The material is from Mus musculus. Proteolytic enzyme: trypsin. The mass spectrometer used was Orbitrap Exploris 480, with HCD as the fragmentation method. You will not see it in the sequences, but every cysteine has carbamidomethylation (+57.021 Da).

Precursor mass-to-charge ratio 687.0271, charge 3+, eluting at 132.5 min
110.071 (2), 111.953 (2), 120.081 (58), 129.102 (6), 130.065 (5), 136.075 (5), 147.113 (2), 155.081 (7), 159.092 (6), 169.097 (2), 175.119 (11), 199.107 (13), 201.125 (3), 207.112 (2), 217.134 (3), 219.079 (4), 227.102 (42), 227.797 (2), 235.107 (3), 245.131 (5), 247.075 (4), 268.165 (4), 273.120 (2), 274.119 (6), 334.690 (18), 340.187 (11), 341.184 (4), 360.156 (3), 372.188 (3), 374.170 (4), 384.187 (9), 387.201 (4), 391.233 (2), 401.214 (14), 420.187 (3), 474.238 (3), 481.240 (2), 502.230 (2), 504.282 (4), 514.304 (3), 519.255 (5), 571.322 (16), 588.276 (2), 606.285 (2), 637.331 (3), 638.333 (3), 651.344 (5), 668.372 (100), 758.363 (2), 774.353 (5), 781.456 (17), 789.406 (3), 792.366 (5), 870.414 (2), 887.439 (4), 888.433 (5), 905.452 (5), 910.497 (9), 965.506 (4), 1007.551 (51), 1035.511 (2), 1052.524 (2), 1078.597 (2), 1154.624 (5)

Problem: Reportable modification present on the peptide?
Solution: No, none to report.

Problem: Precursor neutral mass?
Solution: By the relation M = (m/z − 1.00728) × 3, M is 2058.059 Da.

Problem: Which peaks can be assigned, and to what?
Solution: 175.119 y1 +R; 401.214 y3 +PE; 514.304 y4 +L; 571.322 y5 +G; 668.372 y6 +P; 334.690 y6++; 781.456 y7 +L; 391.233 y7++; 910.497 y8 +E; 1007.551 y9 +P; 504.282 y9++; 1154.624 y10 +F; 235.107 b2 +FS; 420.187 b4 +AN; 519.255 b5 +V; 606.285 b6 +S; 792.366 b7 +W; 905.452 b8 +L; 1052.524 b9 +F; 384.187 y3-NH3; 651.344 y6-NH3; 502.230 b5-NH3; 588.276 b6-H2O; 774.353 b7-H2O; 887.439 b8-H2O; 888.433 b8-NH3; 207.112 a2; 155.081 internal-PG; 199.107 internal-PE-CO; 227.102 internal-PE; 268.165 internal-LPG; 273.120 internal-SAN; 274.119 internal-SW; 340.187 internal-PEL; 372.188 internal-SANV; 374.170 internal-FPE; 387.201 internal-SWL; 120.081 imm F; 159.092 imm W

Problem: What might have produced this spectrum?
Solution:
#1 FSANVSWLFPELPGLPER, very strong

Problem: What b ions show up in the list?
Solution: b2, b4, b5, b6, b7, b8 and b9.

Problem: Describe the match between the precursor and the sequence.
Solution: theoretical_mz=687.0264; error=+1.0 ppm.

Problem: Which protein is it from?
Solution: Putative hydroxypyruvate isomerase (Hyi, Q8R1F5), residues 6 to 23.